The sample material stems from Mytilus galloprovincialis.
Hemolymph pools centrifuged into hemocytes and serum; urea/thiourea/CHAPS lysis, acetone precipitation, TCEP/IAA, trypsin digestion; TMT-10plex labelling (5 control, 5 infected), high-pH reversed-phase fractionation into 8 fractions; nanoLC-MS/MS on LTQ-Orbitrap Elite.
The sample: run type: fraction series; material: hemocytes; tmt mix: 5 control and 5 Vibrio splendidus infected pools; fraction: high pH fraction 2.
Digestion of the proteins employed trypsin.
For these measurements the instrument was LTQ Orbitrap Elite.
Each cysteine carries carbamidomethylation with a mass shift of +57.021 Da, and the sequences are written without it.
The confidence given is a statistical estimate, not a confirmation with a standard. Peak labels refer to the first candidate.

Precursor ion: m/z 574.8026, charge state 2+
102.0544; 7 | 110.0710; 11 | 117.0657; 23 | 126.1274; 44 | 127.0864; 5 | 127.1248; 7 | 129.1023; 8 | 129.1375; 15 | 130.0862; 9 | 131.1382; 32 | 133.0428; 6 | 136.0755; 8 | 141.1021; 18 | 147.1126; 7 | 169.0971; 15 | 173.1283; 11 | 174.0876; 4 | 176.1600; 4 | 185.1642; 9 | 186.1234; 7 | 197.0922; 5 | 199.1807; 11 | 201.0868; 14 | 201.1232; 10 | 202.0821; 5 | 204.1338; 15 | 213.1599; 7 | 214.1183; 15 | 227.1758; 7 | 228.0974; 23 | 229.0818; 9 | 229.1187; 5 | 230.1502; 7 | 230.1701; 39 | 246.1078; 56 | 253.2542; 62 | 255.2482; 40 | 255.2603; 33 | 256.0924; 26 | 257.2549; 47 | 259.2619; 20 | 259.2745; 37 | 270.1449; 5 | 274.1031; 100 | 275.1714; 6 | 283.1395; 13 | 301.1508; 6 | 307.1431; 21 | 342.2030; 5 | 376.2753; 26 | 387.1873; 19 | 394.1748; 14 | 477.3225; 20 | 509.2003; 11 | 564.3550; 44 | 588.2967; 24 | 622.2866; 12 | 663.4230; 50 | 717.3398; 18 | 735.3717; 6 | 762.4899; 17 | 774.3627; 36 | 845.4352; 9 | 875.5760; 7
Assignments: [(147.1126, "y1"), (307.1431, "y2"), (394.1748, "y3"), (509.2003, "y4"), (622.2866, "y5"), (735.3717, "y6"), (214.1183, "b2"), (301.1508, "b3"), (129.1023, "y1-H2O"), (130.0862, "y1-NH3"), (197.0922, "b2-NH3"), (283.1395, "b3-H2O"), (186.1234, "a2"), (133.0428, "imm(C(cam))")]
Rank 1: VNSIILDSCK (prob. 0.90)
Modifications: only the fixed ones
Elemental formula: C48H85N13O17S
Calculated monoisotopic mass: 1147.5907 Da
Intensity explained: 12%
Bonds covered: 8 of 9